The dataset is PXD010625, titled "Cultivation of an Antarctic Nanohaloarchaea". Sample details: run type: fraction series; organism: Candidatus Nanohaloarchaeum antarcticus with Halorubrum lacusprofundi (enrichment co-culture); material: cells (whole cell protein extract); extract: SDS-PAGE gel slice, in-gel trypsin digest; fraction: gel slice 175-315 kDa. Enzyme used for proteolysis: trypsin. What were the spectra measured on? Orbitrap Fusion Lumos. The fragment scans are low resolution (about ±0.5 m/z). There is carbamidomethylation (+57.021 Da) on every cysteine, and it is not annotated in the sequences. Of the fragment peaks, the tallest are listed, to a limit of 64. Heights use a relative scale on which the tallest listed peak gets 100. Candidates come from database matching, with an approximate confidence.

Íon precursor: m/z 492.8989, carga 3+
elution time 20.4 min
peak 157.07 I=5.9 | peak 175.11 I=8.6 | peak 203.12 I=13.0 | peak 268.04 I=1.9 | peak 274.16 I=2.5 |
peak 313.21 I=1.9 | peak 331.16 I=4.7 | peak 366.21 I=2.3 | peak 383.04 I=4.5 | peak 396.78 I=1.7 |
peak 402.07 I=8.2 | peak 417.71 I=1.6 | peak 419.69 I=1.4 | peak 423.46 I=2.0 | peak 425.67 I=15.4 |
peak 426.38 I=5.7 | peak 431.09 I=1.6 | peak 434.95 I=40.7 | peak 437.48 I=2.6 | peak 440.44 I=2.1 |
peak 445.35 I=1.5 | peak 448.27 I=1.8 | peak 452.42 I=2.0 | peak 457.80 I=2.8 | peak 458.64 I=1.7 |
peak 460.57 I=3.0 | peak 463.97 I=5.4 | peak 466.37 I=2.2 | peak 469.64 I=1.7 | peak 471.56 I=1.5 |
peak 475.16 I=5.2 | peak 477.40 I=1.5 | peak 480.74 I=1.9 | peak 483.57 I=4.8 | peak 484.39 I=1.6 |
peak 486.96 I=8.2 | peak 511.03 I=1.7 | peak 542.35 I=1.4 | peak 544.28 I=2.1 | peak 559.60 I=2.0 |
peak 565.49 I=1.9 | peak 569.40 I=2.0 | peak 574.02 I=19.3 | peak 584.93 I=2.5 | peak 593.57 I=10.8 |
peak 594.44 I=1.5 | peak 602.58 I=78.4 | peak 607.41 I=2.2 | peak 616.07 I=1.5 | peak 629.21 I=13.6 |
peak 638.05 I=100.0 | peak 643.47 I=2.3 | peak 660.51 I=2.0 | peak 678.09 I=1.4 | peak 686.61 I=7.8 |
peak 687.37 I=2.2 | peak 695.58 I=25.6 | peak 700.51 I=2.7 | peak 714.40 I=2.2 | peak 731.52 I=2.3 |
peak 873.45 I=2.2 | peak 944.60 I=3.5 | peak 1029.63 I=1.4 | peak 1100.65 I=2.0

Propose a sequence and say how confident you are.
- SDAGYDHATVERR	near certain, 99%

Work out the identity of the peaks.
638.05	y11++
602.58	y10++
434.95	y7++
695.58	y12++
574.02	y9++ or b11++
425.67	y11+++ or y7-H2O++
629.21	y11-H2O++ or y11-NH3++
203.12	b2+
593.57	y10-H2O++
175.11	y1+
402.07	y10+++
486.96	precursor-H2O+++
274.16	b3+
731.52	y6+
366.21	y6++
714.40	y6-NH3+
660.51	y5+

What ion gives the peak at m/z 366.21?
Peak at m/z 366.21, assigned y6++: the last 6 residues (ATVERR), charge 2+.

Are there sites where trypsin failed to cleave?
1 altogether: after R12.